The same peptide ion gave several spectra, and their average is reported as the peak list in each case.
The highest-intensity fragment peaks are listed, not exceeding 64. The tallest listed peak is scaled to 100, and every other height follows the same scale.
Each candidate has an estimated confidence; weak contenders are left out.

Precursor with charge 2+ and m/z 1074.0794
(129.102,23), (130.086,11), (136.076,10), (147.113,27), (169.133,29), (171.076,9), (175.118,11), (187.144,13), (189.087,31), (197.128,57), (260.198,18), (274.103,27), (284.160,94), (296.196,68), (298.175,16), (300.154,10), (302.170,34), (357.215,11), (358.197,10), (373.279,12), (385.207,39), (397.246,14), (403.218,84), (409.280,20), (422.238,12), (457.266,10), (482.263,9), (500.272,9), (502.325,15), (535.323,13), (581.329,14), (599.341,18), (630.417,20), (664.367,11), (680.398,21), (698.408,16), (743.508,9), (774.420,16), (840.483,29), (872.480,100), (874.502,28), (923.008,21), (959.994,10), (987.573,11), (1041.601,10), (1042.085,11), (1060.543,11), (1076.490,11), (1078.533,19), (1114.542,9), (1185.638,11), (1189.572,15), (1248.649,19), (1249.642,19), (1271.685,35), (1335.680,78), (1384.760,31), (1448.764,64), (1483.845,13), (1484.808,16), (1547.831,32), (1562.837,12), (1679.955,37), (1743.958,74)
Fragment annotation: {"y(1)+ +K": 147.113, "y(2)+ +I": 260.198, "y(3)+ +L": 373.279, "y(4)+ +E": 502.325, "y(5)+ +K": 630.417, "y(6)+ +I": 743.508, "y(8)+ +DE": 987.573, "y(10)+ +N(deam)M(ox)": 1249.642, "b(2)+ +ST": 189.087, "b(3)+ +L": 302.170, "b(4)+ +T": 403.218, "b(5)+ +P": 500.272, "b(6)+ +V": 599.341, "b(7)+ +V": 698.408, "y(1)-H2O+": 129.102, "y(1)-NH3+": 130.086, "y(10)-CH4SO+": 1185.638, "y(13)-CH4SO+": 1484.808, "b(2)-H2O+": 171.076, "b(3)-H2O+": 284.160, "b(4)-H2O+": 385.207, "b(5)-H2O+": 482.263, "b(6)-H2O+": 581.329, "b(7)-H2O+": 680.398, "p-CH4SO++": 1042.085, "int PVV": 296.196, "int TPV": 298.175, "int TPVV": 397.246, "int PVVI": 409.280}
Best match: STLTPVVISN(deam)M(ox)DEIKELIK
Match confidence: secure, 99%
Not ruled out: none found
Mods: deamidation on N10 and oxidation on M11
Share of listed intensity explained: 44%
Bonds covered: 14 of 18
Source protein: PTS system glucose-specific EIIA component (crr, P69783)
Species: Escherichia coli
Order not fixed by the main ion series: S1-T2, I8-S9, N10-M11, D12-E13

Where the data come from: The biological source of the sample is Escherichia coli. Dissociation method: HCD.